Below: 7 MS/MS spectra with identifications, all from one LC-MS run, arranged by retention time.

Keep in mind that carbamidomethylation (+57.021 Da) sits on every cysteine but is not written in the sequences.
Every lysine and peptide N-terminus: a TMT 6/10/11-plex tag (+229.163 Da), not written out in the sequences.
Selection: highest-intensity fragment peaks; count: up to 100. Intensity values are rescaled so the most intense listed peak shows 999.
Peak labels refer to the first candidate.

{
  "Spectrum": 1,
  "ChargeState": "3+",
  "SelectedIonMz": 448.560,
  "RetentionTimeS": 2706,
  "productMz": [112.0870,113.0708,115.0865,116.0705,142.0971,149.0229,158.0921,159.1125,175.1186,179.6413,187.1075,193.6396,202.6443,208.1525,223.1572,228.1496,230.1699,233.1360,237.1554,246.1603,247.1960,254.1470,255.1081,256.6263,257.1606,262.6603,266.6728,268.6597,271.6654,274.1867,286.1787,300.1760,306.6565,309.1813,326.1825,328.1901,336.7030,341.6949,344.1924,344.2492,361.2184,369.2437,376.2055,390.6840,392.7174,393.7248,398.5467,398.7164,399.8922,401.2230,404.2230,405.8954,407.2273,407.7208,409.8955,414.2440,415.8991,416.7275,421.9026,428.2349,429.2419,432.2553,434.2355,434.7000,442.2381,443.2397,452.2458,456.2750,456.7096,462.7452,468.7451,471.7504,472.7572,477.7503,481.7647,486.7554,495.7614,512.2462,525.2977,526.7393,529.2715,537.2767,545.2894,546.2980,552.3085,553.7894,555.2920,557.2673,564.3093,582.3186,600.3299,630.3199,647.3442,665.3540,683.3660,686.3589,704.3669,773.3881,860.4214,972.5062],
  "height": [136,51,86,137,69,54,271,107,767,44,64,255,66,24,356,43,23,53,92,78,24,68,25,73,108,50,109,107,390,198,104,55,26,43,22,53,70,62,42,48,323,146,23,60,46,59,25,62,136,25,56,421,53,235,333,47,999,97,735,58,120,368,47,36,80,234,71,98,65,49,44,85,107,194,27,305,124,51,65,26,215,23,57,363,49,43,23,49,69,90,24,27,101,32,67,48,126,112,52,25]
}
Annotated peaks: 175.1186 = y1, 274.1867 = y2, 361.2184 = y3, 432.2553 = y4, 546.2980 = y5, 647.3442 = y6, 704.3669 = y7, 193.6396 = b1 2+, 237.1554 = b2 2+, 456.7096 = b6 2+, 158.0921 = y1-NH3, 257.1606 = y2-NH3, 344.1924 = y3-NH3, 414.2440 = y4-H2O, 529.2715 = y5-NH3, 630.3199 = y6-NH3, 686.3589 = y7-H2O, 773.3881 = y8-H3PO4, 860.4214 = y9-H3PO4, 456.2750 = b2-NH3, 228.1496 = b2-H2O 2+, 271.6654 = b3-H3PO4 2+, 300.1760 = b4-H3PO4 2+, 390.6840 = b5-H2O 2+, 407.7208 = b6-H3PO4 2+, 443.2397 = b7-H3PO4 2+, 972.5062 = b8-H3PO4, 486.7554 = b8-H3PO4 2+, 526.7393 = b8-H2O 2+, 415.8991 = precursor-H3PO4 3+, 159.1125 = int SV-CO, 187.1075 = int SV, 112.0870 = R-NH3 immonium, 230.1699 = intact tag
Possible identities:
1. RSS(ph)GTNASVR - 0.90
2. RS(ph)SGTNASVR - 0.05
These differ only in where the modification sits.
Modifications: phosphorylation on S3
Molecular formula: C47[13C]4H92N18[15N]O21P
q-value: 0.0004
Residues the ladder does not order: none

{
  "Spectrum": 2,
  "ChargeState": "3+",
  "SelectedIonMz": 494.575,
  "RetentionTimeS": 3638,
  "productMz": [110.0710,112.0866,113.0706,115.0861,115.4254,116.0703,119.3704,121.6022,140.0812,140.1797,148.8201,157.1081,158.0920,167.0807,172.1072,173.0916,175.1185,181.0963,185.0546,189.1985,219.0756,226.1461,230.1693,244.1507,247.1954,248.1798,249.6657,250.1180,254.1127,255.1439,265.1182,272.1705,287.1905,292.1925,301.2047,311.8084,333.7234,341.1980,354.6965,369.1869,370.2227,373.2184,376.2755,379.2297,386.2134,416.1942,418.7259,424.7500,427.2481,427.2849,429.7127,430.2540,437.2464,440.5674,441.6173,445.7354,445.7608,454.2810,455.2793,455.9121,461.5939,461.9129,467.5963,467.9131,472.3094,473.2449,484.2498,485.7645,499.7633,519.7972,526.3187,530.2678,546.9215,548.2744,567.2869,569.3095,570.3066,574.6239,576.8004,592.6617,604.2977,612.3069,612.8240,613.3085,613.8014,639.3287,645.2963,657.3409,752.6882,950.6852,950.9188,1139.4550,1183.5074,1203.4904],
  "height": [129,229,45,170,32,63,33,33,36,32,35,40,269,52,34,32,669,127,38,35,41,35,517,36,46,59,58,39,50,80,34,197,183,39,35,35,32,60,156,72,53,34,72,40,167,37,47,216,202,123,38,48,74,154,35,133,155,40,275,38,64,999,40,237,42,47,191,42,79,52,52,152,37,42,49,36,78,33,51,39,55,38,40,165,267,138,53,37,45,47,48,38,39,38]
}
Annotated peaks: 175.1185 = y1, 386.2134 = y4, 473.2449 = y5, 530.2678 = y6, 645.2963 = y7, 429.7127 = y9 2+, 287.1905 = b1, 157.1081 = y1-H2O, 158.0920 = y1-NH3, 369.1869 = y4-NH3, 427.2481 = b3-H3PO4, 526.3187 = b4-H3PO4, 370.2227 = b6-H3PO4 2+, 499.7633 = b9-H3PO4 2+, 576.8004 = b11-H3PO4 2+, 461.9129 = precursor-H3PO4 3+, 112.0866 = R-NH3 immonium, 230.1693 = intact tag
Possible identities:
1. GGT(ph)VGRDGSPGGR - 0.99
Modifications: phosphorylation on T3
Molecular formula: C53[13C]4H98N20[15N]O23P
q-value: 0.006
Residues the ladder does not order: G2-V4, G5-R6, P10-G12

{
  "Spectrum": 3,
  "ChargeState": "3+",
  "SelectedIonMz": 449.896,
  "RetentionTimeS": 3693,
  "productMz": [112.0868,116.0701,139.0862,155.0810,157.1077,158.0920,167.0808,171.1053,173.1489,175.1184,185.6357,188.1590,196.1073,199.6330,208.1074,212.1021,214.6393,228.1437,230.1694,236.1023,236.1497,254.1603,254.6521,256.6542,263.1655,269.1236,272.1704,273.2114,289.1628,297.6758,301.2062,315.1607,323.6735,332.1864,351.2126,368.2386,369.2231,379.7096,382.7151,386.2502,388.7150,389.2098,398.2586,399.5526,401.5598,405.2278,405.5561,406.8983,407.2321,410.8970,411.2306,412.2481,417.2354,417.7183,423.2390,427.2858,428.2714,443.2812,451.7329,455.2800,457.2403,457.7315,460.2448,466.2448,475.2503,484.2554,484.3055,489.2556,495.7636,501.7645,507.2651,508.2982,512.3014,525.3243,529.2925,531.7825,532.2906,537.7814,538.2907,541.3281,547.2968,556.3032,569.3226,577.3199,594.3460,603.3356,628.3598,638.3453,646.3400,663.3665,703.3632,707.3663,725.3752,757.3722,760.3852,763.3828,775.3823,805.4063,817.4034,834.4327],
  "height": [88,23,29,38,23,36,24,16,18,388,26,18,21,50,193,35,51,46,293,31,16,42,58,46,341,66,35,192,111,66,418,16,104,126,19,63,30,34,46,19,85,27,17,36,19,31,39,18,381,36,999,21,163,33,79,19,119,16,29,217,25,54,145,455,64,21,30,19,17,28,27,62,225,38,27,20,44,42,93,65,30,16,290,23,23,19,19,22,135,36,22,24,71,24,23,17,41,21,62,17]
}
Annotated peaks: 175.1184 = y1, 428.2714 = y3, 214.6393 = y3 2+, 525.3243 = y4, 263.1655 = y4 2+, 301.2062 = b1, 398.2586 = b2, 455.2800 = b3, 512.3014 = b4, 569.3226 = b5, 157.1077 = y1-H2O, 158.0920 = y1-NH3, 508.2982 = y4-NH3, 254.6521 = y4-NH3 2+, 594.3460 = y5-H3PO4, 297.6758 = y5-H3PO4 2+, 475.2503 = y10-H3PO4 2+, 638.3453 = b6-H2O, 725.3752 = b7-H3PO4, 538.2907 = b10-H3PO4 2+, 273.2114 = a1, 427.2858 = a3, 484.3055 = a4, 541.3281 = a5, 417.2354 = precursor-H3PO4 3+, 212.1021 = int PGG, 269.1236 = int PGGG, 351.2126 = int PPR, 112.0868 = R-NH3 immonium, 230.1694 = intact tag
Possible identities:
1. APGGGSS(ph)PPRR - 0.98
Modifications: phosphorylation on S7
Molecular formula: C50[13C]4H92N18[15N]O19P
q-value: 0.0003
Residues the ladder does not order: S6-S7, P9-R10

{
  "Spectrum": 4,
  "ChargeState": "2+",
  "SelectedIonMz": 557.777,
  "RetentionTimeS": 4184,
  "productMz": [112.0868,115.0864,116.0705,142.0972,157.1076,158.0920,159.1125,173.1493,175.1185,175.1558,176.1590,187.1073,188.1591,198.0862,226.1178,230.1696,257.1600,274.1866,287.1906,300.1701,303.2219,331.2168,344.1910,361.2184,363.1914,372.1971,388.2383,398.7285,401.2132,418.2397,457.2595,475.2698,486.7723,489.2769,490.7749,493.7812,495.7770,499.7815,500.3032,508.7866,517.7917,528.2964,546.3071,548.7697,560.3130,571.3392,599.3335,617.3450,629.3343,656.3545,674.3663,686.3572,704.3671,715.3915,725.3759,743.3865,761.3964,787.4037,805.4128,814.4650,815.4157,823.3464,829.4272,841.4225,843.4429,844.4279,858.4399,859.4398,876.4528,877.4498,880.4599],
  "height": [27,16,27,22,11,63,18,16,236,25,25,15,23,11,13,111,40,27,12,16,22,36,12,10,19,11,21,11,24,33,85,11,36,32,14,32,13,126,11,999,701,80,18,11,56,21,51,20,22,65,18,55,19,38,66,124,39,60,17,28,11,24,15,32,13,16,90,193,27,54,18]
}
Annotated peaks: 175.1185 = y1, 274.1866 = y2, 361.2184 = y3, 418.2397 = y4, 489.2769 = y5, 560.3130 = y6, 331.2168 = b1, 388.2383 = b2, 157.1076 = y1-H2O, 158.0920 = y1-NH3, 257.1600 = y2-NH3, 344.1910 = y3-NH3, 401.2132 = y4-NH3, 629.3343 = y7-H3PO4, 686.3572 = y8-H3PO4, 457.2595 = b3-H3PO4, 528.2964 = b4-H3PO4, 599.3335 = b5-H3PO4, 656.3545 = b6-H3PO4, 743.3865 = b7-H3PO4, 823.3464 = b7-H2O, 303.2219 = a1, 508.7866 = precursor-H3PO4 2+, 548.7697 = precursor-H2O 2+, 159.1125 = int SV-CO, 187.1073 = int SV, 112.0868 = R-NH3 immonium, 230.1696 = intact tag
Possible identities:
1. TGS(ph)AAGSVR - 0.99
Modifications: phosphorylation on S3
Molecular formula: C39[13C]4H77N13[15N]O18P
Residues the ladder does not order: none

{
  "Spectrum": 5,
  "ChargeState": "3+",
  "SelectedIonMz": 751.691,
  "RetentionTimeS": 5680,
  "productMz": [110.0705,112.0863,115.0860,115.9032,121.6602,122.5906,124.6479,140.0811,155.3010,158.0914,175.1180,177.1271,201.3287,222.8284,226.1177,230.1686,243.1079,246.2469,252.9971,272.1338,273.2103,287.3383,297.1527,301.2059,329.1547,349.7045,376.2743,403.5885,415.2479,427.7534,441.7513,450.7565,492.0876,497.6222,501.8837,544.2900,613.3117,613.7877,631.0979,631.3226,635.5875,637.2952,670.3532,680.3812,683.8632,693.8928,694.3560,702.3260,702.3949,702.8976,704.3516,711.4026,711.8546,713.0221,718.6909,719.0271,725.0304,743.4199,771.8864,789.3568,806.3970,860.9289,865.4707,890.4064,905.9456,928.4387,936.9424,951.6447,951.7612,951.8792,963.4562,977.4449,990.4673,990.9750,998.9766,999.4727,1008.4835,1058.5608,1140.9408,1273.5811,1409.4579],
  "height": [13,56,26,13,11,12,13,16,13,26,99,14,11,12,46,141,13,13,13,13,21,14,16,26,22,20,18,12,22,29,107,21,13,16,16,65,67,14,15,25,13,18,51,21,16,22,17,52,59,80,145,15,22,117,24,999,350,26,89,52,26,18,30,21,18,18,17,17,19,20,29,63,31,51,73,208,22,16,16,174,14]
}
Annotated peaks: 175.1180 = y1, 702.3260 = y10, 789.3568 = y11, 890.4064 = y12, 1273.5811 = y17, 637.2952 = y17 2+, 771.8864 = y19 2+, 301.2059 = b1, 415.2479 = b2, 544.2900 = b3, 158.0914 = y1-NH3, 272.1338 = y3-NH3, 329.1547 = y4-NH3, 806.3970 = y20-H3PO4 2+, 613.3117 = b4-H3PO4, 441.7513 = b6-H3PO4 2+, 683.8632 = b12-H3PO4 2+, 990.9750 = b22-H3PO4 2+, 273.2103 = a1, 719.0271 = precursor-H3PO4 3+, 226.1177 = int PGA, 243.1079 = int GGGA, 297.1527 = int PGAA, 112.0863 = R-NH3 immonium, 230.1686 = intact tag
Possible identities:
1. ANES(ph)LRPGAASTSGGGGGAGGGR - 0.90
Modifications: phosphorylation on S4
Molecular formula: C83[13C]4H147N31[15N]O36P
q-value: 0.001
Residues the ladder does not order: L5-R6, P7-S11, G14-G22

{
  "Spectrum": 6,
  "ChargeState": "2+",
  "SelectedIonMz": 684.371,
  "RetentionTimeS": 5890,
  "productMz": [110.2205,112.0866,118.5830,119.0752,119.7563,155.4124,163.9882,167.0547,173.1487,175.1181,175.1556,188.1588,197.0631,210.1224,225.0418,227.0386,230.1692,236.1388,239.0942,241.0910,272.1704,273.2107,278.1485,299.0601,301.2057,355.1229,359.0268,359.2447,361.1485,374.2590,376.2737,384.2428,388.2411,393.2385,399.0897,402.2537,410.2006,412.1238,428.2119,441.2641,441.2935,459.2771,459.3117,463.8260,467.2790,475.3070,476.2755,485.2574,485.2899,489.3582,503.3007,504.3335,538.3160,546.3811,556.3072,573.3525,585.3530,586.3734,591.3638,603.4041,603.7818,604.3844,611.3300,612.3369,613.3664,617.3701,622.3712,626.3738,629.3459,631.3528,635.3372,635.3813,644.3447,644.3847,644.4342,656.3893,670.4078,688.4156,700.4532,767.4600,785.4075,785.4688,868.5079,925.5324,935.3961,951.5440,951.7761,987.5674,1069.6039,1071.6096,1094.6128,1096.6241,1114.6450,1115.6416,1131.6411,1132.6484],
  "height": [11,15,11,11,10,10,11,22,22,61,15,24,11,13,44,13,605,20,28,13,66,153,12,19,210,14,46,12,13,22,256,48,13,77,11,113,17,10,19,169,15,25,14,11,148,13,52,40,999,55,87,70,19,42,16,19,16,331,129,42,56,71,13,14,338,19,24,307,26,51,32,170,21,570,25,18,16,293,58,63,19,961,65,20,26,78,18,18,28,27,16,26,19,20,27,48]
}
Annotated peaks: 376.2737 = y1, 504.3335 = y2, 591.3638 = y3, 688.4156 = y4, 785.4688 = y5, 393.2385 = y5 2+, 301.2057 = b1, 402.2537 = b2, 359.2447 = y1-NH3, 573.3525 = y3-H2O, 670.4078 = y4-H2O, 767.4600 = y5-H2O, 868.5079 = y6-H3PO4, 384.2428 = b2-H2O, 485.2899 = b3-H3PO4, 273.2107 = a1, 374.2590 = a2, 635.3813 = precursor-H3PO4 2+, 410.2006 = int PPSQ, 230.1692 = intact tag
Possible identities:
1. ATT(ph)PPSQK - 0.99
Modifications: phosphorylation on T3
Molecular formula: C51[13C]8H101N12[15N]2O20P
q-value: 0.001
Residues the ladder does not order: none

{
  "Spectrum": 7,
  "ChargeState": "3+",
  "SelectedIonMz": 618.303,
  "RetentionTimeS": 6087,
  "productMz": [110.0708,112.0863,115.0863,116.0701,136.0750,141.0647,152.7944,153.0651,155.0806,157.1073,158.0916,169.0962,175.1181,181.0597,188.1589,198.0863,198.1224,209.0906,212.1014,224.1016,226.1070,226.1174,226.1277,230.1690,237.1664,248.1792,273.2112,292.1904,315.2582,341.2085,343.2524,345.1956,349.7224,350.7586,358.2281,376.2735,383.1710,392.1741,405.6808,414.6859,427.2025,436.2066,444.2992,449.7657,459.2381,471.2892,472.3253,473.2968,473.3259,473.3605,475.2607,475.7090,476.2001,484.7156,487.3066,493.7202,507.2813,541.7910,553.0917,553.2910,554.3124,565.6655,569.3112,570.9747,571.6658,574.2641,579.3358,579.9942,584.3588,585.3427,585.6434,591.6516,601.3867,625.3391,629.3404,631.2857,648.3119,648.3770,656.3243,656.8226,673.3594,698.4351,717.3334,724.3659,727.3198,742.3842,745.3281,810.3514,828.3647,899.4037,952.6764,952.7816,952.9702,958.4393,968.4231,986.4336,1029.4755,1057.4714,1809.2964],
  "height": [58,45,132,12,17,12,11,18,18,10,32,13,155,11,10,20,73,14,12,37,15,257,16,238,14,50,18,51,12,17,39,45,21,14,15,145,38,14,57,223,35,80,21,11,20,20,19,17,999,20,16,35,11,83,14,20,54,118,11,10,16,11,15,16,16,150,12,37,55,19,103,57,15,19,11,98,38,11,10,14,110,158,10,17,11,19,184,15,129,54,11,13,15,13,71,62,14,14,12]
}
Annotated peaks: 376.2735 = y1, 473.3259 = y2, 237.1664 = y2 2+, 601.3867 = y3, 698.4351 = y4, 349.7224 = y4 2+, 345.1956 = b1, 459.2381 = b3, 574.2641 = b4, 631.2857 = b5, 745.3281 = b6, 584.3588 = y3-NH3, 341.2085 = y4-NH3 2+, 717.3334 = y12-H2O 2+, 727.3198 = b6-H2O, 828.3647 = b7-H3PO4, 899.4037 = b8-H3PO4, 986.4336 = b9-H3PO4, 1057.4714 = b10-H3PO4, 585.6434 = precursor-H3PO4 3+, 169.0962 = int AP, 198.1224 = int PQ-CO, 226.1174 = int PQ, 230.1690 = intact tag
Possible identities:
1. DGGDGNT(ph)ASAPQPK - 0.90
2. DGGDGNTAS(ph)APQPK - 0.05
These differ only in where the modification sits.
Modifications: phosphorylation on T7
Molecular formula: C68[13C]8H124N19[15N]2O30P
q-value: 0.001
Residues the ladder does not order: T7-A10

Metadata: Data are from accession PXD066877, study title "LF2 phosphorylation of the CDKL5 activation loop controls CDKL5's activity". Origin (species): Chlamydomonas reinhardtii. The study asks how the kinase CDKL5 (LF5) is activated by LF2 and how its loss changes cilia in Chlamydomonas. Purified flagella from wild type and lf5 mutant cells, along with CDKL5 mutant and rescued strains, were compared by TMT-labelled proteomics and phosphoproteomics. Each run holds a TMT mix of several strains. Sample conditions: method: TMT 6-plex, Q Exactive Plus. Peptides were produced with trypsin as the protease. Fragmentation used: HCD.